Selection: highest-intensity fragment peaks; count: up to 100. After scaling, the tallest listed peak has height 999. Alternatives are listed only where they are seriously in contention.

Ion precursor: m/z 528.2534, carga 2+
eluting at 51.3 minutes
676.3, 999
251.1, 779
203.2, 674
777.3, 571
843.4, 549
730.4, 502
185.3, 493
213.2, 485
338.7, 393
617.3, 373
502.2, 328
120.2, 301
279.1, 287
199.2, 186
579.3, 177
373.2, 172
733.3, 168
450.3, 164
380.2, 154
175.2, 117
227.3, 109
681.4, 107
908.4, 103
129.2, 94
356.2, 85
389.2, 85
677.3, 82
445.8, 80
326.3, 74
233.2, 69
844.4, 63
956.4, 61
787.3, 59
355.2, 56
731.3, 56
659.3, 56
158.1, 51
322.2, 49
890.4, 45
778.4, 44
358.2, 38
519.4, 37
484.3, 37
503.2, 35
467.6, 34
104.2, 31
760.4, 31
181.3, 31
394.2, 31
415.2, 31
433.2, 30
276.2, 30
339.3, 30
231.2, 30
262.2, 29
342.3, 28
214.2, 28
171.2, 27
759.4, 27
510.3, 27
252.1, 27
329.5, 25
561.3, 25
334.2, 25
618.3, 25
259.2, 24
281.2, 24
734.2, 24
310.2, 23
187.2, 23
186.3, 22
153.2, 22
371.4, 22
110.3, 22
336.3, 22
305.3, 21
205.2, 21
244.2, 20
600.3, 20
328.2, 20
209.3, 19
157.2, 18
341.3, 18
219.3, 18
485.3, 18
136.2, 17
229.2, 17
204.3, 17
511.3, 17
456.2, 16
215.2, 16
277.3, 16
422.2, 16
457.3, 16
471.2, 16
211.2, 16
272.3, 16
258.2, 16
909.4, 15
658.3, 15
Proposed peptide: FMTPEQFR 0.99
Elemental formula: C48H70N12O13S
Calculated monoisotopic mass: 1054.4906 Da
Explained intensity: 40%
Bond coverage: 7 of 7
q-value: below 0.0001
Neutral mass: 1054.492 Da
Residues the ladder does not order: none
What each peak is: 676.3 y5, 251.1 a2, 777.3 y6, 338.7 y5(2+), 279.1 b2, 579.3 y4, 450.3 y3, 380.2 b3, 175.2 y1, 908.4 y7, 389.2 y6(2+), 677.3 y5 iso1, 659.3 y5-17, 158.1 y1-17, 322.2 y2, 890.4 y7-18, 778.4 y6 iso1, 104.2 imm. M, 760.4 y6-17, 433.2 y3-17, 759.4 y6-18, 561.3 y4-18, 909.4 y7 iso1

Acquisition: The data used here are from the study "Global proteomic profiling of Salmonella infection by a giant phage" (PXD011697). Sample from Salmonella phage SPN3US. The sample: material: cells; medium: M9CA medium with glucose. The digest was prepared with trypsin. Instrument = Orbitrap Fusion Lumos. Fragment masses are of low resolution, good to about 0.5 m/z.